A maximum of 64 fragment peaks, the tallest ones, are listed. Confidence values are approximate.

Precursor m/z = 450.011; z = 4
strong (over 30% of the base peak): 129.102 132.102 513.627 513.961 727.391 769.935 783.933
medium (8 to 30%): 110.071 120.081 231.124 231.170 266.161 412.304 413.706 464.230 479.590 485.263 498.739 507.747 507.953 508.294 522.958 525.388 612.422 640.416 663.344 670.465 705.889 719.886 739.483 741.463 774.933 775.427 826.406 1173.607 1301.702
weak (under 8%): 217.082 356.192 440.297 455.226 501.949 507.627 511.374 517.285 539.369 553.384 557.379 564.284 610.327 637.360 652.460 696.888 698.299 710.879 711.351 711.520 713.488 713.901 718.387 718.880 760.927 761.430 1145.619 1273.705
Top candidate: KHKSETDTSLIRGLVL - firm
Modifications: none; Elemental formula: C78H137N23O25; Share of listed intensity explained: 49%; Cleavages seen: 11 of 15; Taxon: Homo sapiens; Precursor neutral mass: 1796.015 Da
Marked peaks:
y1 132.102
y2 231.170
y5 557.379
y6 670.465
b2 266.161
b5 610.327
b6^2 356.192
b7 826.406
b7^2 413.706
b8^2 464.230
b9^2 507.747
b10^2 564.284
b13^2 727.391
b13^3 485.263
b14^2 783.933
b14^3 522.958
b8-18^2 455.226
b9-18^2 498.739
b13-18^2 718.387
b13-17^2 718.880
b14-18^2 774.933
b14-17^2 775.427
int. SE 217.082
int. LIRG 440.297
imm(H) 110.071

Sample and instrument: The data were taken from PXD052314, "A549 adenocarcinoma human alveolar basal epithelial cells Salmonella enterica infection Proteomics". The study covers Escherichia coli and Homo sapiens. Conditions of this sample: strain: A549; material: cells. Sample preparation did not include digestion with a protease. MS instrument: Orbitrap Exploris 480 | fragmentation: HCD.